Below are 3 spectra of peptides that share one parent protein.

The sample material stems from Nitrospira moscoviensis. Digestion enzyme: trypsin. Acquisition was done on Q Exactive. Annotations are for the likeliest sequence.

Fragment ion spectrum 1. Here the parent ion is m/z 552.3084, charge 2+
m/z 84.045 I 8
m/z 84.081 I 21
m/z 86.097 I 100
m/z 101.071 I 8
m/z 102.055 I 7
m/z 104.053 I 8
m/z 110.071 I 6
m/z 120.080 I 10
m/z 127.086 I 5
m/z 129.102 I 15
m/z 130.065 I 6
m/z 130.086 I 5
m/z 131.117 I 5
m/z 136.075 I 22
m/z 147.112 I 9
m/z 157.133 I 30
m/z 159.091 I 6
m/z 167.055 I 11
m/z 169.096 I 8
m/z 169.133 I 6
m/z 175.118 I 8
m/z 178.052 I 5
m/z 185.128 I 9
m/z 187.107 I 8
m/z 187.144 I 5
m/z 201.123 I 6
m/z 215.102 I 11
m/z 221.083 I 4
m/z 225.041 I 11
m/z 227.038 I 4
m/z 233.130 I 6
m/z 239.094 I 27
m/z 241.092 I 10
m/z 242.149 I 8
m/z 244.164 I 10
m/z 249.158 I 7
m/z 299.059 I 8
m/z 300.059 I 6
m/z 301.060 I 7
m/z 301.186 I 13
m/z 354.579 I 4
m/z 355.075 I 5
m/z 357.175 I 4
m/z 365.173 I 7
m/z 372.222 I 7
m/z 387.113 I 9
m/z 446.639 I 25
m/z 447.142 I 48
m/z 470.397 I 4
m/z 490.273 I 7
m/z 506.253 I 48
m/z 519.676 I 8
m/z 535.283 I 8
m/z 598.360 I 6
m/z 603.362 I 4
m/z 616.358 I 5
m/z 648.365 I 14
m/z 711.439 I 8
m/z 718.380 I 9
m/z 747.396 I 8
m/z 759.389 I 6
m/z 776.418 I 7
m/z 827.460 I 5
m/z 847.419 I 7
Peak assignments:
  147.11 y1 +K
  244.16 y2 +P
  301.19 y3 +G
  372.22 y4 +A
  535.28 y5 +Y
  648.37 y6 +L
  215.10 b2 +VD
  129.10 y1-H2O
  130.09 y1-NH3
  187.11 a2
  357.18 internal-DLQ
  84.05 immonium Q-NH3
  84.08 immonium K-NH3
  86.10 immonium L/I
  101.07 immonium Q
  136.08 immonium Y
Possible sequences:
* VDLQLYAGPK - near certain

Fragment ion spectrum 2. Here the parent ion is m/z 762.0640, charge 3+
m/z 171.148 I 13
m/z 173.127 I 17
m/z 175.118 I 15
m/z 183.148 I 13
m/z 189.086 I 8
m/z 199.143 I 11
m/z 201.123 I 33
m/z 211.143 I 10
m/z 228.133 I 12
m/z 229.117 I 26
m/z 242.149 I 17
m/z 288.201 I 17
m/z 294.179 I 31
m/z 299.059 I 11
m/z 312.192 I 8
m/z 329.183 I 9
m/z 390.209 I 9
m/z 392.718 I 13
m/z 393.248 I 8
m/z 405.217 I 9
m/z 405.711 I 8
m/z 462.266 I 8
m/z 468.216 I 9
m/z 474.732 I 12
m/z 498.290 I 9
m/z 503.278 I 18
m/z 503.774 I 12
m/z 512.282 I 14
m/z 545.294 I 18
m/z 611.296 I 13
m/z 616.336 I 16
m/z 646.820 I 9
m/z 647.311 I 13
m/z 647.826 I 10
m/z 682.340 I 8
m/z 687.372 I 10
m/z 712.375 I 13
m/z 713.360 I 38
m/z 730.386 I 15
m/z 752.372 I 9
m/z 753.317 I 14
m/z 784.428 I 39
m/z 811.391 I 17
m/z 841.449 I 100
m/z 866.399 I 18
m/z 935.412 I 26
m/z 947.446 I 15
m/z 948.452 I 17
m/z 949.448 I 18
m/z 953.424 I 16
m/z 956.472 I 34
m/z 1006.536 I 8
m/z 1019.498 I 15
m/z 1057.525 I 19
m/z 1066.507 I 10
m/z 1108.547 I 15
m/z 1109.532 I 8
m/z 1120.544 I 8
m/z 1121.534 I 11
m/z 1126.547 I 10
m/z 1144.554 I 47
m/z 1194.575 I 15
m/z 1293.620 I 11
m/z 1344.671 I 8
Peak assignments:
  175.12 y1 +R
  288.20 y2 +L
  545.29 y4 +QE
  616.34 y5 +A
  687.37 y6 +A
  784.43 y7 +P
  392.72 y7^2
  841.45 y8 +G
  956.47 y9 +D
  1057.53 y10 +T
  1144.55 y11 +S
  1344.67 y13 +TV
  730.39 b7
  1126.55 y11-H2O
  712.38 b7-H2O
  713.36 b7-NH3
  405.22 b8-H2O^2
  405.71 b8-NH3^2
  512.28 b10-H2O^2
  173.13 internal-TV-CO
  183.15 internal-PL-CO
  189.09 internal-ST
  201.12 internal-TV
  211.14 internal-PL
  294.18 internal-PLT-H2O
  312.19 internal-PLT
  498.29 internal-PLTVS
Possible sequences:
* QGTKFPAPLTVSTDGPAAQELR - near certain

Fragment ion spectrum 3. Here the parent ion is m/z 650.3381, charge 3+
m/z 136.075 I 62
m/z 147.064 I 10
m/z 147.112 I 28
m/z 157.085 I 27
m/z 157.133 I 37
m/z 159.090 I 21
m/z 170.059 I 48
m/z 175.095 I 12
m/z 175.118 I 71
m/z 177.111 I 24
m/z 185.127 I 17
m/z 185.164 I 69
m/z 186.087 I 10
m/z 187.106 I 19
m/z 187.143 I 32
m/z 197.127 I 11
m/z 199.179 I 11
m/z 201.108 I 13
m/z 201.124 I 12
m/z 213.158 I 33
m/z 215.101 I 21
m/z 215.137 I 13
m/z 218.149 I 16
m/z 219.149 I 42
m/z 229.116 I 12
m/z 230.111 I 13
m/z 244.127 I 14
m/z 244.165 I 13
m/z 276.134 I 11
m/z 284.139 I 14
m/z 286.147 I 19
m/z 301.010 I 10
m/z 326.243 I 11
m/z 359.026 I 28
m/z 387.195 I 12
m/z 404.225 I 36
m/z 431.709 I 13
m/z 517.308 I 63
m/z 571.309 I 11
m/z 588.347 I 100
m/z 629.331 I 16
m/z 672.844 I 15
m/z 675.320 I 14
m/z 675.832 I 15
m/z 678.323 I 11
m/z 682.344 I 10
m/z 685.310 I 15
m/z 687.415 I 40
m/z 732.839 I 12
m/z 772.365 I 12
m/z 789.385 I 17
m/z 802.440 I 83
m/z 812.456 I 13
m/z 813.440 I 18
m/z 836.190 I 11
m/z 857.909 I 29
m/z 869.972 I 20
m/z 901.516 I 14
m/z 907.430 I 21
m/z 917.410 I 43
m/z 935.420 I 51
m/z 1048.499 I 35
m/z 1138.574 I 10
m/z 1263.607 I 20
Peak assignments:
  175.12 y1 +R
  404.23 y3 +TQ
  517.31 y4 +L
  588.35 y5 +A
  687.42 y6 +V
  802.44 y7 +D
  901.52 y8 +V
  215.14 b2 +LT
  772.37 b7
  935.42 b8 +Y
  1048.50 b9 +L
  286.15 y2-NH3
  387.20 y3-NH3
  197.13 b2-H2O
  917.41 b8-H2O
  187.14 a2
  907.43 a8
  157.13 internal-AL-CO
  185.13 internal-AL
  185.16 internal-LV-CO
  187.11 internal-VD-CO
  213.16 internal-LV
  215.10 internal-VD
  230.11 internal-TQ
  136.08 immonium Y
Possible sequences:
* LTFHADSYLVDVALTQR - near certain

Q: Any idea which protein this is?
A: Membrane protein insertase YidC (oxaA, A0A0K2G780).

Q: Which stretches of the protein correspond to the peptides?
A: QGTKFPAPLTVSTDGPAAQELR (132-153), LTFHADSYLVDVALTQR (192-208), VDLQLYAGPK (307-316).

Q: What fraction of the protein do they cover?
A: They account for 49 of the protein's 563 residues (9%).